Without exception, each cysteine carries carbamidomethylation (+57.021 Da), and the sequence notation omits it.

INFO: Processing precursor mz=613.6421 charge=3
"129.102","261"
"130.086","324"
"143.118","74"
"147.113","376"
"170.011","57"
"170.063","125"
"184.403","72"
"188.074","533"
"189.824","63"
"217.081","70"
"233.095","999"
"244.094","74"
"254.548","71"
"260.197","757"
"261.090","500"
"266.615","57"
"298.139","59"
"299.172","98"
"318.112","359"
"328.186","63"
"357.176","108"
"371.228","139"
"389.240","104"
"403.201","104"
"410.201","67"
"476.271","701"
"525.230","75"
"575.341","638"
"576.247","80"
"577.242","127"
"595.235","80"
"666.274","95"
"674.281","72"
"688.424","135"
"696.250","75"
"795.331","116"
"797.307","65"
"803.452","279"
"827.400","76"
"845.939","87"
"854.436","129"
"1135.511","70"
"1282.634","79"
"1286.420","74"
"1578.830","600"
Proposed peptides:
#1 MEGLQDVIQDIVSEIK and a sodium ion in place of a proton (+21.982 Da), position not fixed by the fragments	probable
Taxon: Nematostella vectensis | Measured neutral mass: 1837.904 Da
Peak labels:
ion	m/z
y1	147.11
y2	260.20
y3	389.24
y4	476.27
y5	575.34
y6	688.42
y7	803.45
y14	1578.83
y15²⁺	854.44
b2	261.09
b3	318.11
b7	795.33
y1-H2O	129.10
y1-NH3	130.09
y3-H2O	371.23
a2	233.10
int. SE	217.08
int. QD	244.09
int. GLQ	299.17
int. DIV	328.19
int. IQD	357.18

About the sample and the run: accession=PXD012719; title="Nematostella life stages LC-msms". The sample was taken from Nematostella vectensis. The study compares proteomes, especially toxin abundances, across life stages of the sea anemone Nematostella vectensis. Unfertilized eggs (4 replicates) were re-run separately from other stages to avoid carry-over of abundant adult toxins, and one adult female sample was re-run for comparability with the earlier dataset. The peptides result from digestion with trypsin. Mass spectrometer: Q Exactive. Note that fragments of known charge are reported as if singly charged.